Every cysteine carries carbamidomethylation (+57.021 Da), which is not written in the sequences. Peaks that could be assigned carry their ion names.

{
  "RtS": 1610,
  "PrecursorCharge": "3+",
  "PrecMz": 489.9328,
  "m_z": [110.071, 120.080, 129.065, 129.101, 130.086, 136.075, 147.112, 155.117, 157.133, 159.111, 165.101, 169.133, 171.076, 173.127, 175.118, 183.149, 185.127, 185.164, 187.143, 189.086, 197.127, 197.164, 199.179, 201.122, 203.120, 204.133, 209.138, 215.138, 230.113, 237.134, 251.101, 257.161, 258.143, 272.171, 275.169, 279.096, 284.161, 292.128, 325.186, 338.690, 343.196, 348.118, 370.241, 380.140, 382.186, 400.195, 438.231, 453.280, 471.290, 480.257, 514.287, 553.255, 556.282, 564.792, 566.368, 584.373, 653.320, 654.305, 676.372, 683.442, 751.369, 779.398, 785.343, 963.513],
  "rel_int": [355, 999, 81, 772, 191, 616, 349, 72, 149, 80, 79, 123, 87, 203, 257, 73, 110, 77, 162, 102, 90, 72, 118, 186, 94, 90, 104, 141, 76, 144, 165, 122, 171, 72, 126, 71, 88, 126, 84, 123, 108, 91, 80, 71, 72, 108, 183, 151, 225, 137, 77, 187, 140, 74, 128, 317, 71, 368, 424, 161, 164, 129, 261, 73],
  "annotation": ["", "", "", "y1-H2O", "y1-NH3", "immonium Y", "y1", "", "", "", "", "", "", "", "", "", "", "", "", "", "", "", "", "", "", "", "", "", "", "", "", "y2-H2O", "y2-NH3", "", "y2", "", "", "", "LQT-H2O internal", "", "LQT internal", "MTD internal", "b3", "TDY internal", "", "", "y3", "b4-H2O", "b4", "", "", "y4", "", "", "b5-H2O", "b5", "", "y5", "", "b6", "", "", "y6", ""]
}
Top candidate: KLQTLVMTDYQK
Confidence: firm
Alternative assignments: n/a
Formula: C65H110N16O20S; Monoisotopic mass: 1466.7803 Da; Precursor error: -2.5 ppm; Backbone bonds with an ion: 9 of 11; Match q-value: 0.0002; Order not shown by the fragments: K1-Q3

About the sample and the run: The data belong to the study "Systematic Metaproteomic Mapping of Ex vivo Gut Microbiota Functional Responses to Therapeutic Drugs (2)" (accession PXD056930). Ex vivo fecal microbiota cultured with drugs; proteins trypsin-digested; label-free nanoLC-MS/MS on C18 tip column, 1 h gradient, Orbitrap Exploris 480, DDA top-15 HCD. Sample conditions: organism: human gut metagenome; material: feces (ex vivo cultured gut microbiota). Peptides were generated by digestion with trypsin. For these measurements the instrument was Orbitrap Exploris 480 and fragmentation was done by HCD.